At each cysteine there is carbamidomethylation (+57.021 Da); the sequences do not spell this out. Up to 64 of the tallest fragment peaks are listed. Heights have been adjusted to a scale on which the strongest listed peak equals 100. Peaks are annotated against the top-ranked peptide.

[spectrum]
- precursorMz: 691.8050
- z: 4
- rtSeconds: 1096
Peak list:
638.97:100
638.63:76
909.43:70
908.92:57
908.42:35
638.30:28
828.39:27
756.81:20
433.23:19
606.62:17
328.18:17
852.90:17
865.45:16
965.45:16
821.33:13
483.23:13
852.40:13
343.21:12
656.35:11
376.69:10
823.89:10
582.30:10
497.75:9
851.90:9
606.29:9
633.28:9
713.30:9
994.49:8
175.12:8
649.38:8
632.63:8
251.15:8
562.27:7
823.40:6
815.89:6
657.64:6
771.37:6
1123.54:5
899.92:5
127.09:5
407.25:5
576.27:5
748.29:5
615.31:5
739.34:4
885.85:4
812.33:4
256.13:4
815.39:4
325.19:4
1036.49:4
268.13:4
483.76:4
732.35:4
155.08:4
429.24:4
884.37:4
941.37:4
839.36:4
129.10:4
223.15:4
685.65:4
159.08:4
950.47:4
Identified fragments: y1 at 175.12, y3 at 343.21, y6 at 656.35, y7 at 771.37, y8 at 828.39, y9 at 965.45, y9++ at 483.23, y10 at 1036.49, y12++ at 633.28, y13++ at 713.30, y14++ at 756.81, y15++ at 821.33, y16++ at 885.85, y23+++ at 884.37, b2 at 251.15, b3 at 407.25, b5 at 649.38, b5++ at 325.19, b7 at 865.45, b7++ at 433.23, b8 at 994.49, b8++ at 497.75, b9 at 1123.54, b9++ at 562.27, y14-NH3++ at 748.29, y15-H2O++ at 812.33, y17-H2O++ at 941.37, a2 at 223.15
Call: LHRIETDEEESCDNAHGDANQPAR
Confidence in the match: 99%
Modifications: only the fixed ones
Molecular formula: C109H170N38O45S
Theoretical neutral mass: 2763.1903 Da
Residues whose order the peaks leave open: I4-E5, T6-D7, D13-N14, A19-Q21, P22-A23

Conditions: Species sampled: Homo sapiens. Recorded for this sample: clinical group: histologically normal; time: fetal; material: testis; extract: basic reversed-phase peptide fractionation; method: basic reversed-phase fractionation, LTQ Orbitrap Elite; fraction: 04. Protease for the digest: trypsin. Frag. method: HCD.